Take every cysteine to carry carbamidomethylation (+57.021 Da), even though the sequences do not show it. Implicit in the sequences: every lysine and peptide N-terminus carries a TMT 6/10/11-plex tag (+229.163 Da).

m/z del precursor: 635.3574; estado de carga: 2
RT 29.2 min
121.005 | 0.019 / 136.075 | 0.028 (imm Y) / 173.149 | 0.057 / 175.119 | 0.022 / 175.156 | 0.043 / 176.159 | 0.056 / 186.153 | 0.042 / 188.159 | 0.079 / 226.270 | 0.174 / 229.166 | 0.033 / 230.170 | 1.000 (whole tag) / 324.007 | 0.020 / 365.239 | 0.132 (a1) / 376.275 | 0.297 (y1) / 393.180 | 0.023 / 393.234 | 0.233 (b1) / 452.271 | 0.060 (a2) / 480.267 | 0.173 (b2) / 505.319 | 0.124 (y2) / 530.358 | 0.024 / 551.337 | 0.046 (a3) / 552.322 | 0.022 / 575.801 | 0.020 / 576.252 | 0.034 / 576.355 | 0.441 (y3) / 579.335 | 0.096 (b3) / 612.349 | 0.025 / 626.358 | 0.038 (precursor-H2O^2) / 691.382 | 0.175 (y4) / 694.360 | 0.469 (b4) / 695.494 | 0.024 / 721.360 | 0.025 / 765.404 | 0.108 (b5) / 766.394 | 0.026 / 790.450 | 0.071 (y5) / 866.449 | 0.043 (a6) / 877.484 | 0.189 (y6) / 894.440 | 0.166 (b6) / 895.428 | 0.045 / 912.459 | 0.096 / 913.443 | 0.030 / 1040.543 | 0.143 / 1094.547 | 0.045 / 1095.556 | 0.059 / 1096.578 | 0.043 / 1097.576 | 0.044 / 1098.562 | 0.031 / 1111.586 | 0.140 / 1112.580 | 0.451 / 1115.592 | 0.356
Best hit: YSVDAEK
ID confidence: firm
Other contenders: -
Mods: only the fixed ones; Precursor error: -1.2 ppm; Bonds covered: 6 of 6; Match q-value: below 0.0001; Measured neutral mass: 1268.700 Da; Order taken from the database: none

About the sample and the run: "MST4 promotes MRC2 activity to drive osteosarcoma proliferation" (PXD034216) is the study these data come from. Species sampled: Homo sapiens. Recorded for this sample: strain: SaOS-2; material: osteosarcoma cells; tmt mix: MST4 overexpression and empty vector control, three replicates each. Digestion protease: trypsin. The spectra come from Orbitrap Fusion, and fragmentation was by HCD.